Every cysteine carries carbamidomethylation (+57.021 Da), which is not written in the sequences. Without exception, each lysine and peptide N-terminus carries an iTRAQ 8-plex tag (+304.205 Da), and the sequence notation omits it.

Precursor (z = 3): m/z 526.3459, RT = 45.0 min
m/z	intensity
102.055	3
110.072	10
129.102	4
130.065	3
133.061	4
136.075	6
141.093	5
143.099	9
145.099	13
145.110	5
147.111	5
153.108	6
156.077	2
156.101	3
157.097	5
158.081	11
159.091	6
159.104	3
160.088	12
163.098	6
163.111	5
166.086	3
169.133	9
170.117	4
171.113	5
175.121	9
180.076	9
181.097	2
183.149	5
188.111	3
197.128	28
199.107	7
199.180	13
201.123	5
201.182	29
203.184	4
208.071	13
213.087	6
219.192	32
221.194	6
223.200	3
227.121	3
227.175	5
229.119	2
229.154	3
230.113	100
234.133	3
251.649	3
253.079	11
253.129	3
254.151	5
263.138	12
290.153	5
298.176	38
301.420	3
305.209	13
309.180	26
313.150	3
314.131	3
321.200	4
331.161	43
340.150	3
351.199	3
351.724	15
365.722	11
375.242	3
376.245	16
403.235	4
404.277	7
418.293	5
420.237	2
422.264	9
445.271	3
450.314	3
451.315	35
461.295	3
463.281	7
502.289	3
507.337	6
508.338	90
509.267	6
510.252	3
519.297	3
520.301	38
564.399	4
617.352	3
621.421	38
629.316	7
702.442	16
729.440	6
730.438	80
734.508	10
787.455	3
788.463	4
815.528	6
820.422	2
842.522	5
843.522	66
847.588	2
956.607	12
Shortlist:
#1 ASGPILILGK (confidence 99%)
Mass error: -0.9 ppm
Intensity explained: 38%
Cleavages seen: 9 of 9
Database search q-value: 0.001
From protein: Protein OS-9 (C7M84_017397, A0A3R7NRE1)
Ions assigned: 451.315: y1 | 508.338: y2 | 621.421: y3 | 734.508: y4 | 847.588: y5 | 376.245: b1 | 463.281: b2 | 520.301: b3 | 617.352: b4 | 730.438: b5 | 843.522: b6 | 956.607: b7 | 445.271: b2-H2O | 502.289: b3-H2O | 702.442: a5 | 815.528: a6 | 305.209: intact tag

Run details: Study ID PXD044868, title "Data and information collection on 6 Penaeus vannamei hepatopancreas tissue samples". The sample was taken from Penaeus vannamei. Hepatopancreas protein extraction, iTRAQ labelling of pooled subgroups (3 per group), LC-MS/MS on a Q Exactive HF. Conditions of this sample: material: hepatopancreas; treatment: white spot syndrome virus infection; time: 12 h post infection. The proteins were cleaved with trypsin. MS instrument: Q Exactive HF.